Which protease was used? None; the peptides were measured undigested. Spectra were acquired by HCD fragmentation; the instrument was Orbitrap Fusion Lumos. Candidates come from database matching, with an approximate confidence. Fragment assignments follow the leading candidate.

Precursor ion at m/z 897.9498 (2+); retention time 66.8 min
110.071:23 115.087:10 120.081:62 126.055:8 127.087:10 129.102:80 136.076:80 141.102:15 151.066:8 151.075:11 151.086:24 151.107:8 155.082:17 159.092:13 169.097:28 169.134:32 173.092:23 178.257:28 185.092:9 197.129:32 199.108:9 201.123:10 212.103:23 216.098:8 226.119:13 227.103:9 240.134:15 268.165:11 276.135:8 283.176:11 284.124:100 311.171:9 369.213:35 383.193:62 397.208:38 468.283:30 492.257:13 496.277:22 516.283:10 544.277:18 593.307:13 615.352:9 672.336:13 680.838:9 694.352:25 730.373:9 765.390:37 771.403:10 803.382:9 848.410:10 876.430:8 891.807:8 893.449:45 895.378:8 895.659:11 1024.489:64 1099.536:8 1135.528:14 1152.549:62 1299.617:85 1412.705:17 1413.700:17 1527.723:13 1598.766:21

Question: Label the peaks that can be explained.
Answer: y2 +PG (173.09); y4 +RY (492.26); y5 +T (593.31); y6 +T (694.35); y7 +A (765.39); y8 +Q (893.45); y9 +M (1024.49); y10 +Q (1152.55); y11 +F (1299.62); y12 +I (1412.71); y13 +D (1527.72); y14 +A (1598.77); y15(2+) +P (848.41); b2 +VP (197.13); b3 +A (268.17); b4 +D (383.19); b5 +I (496.28); b7 +FQ (771.40); b13(2+) (730.37); y2-H2O (155.08); y8-NH3 (876.43); y10-NH3 (1135.53); a2 (169.13); a5 (468.28); int. PA-CO (141.10); int. PA (169.10); int. FQ (276.14); int. PAD (284.12); int. PADI (397.21); int. PADIF (544.28); int. PADIFQ (672.34); F immonium (120.08); Y immonium (136.08); y12 M+1 (1413.70)

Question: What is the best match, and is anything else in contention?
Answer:
1. VPADIFQMQATTRYPG, probability 0.99

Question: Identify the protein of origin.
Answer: Fibulin-5 (FBLN5, Q9UBX5), residues 361 to 376.

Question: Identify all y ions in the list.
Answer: y2, y4, y5, y6, y7, y8, y9, y10, y11, y12, y13, y14 and y15.